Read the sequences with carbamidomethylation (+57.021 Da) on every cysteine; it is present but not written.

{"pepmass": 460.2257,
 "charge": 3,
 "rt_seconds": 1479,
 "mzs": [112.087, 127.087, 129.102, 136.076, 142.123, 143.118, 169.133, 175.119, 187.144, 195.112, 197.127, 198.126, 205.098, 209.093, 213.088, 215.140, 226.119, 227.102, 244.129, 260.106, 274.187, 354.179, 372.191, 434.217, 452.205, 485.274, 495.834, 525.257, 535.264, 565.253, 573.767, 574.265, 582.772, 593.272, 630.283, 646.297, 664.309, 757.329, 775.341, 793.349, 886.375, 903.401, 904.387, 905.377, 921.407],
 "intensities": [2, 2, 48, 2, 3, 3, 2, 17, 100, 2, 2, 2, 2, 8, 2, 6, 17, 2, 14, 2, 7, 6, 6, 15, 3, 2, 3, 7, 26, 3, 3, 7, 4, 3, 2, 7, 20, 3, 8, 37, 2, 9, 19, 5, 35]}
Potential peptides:
#1 TLDKQEETCVR, probability 0.99
Formula: C55H95N17O22S; Error: -0.4 ppm; Explained intensity: 72%; Protein: Mitochondrial import inner membrane translocase subunit (LOC101255048, A0A3Q7IN30); Position in protein: 55-65; Observed mass: 1377.655 Da
Fragment assignments: imm. R-NH3 = 112.09; y1 = 175.12; a2 = 187.14; b2-H2O = 197.13; b2 = 215.14; internal DK = 244.13; internal CV = 260.11; y2 = 274.19; y3 = 434.22; y7-H2O++ = 452.21; internal LDKQ = 485.27; y8++ = 525.26; y4 = 535.26; y9-H2O++ = 573.77; y9++ = 582.77; y5-H2O = 646.30; y5 = 664.31; y6-H2O = 775.34; y6 = 793.35; y7-H2O = 903.40; y7-NH3 = 904.39; y7 = 921.41

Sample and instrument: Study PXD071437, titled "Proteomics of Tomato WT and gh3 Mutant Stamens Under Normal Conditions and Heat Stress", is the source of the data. This one is from Solanum lycopersicum. Experimental condition: strain: Micro-Tom; material: stamens from 10 mm floral buds. Cleaved with trypsin. Instrument = Q Exactive.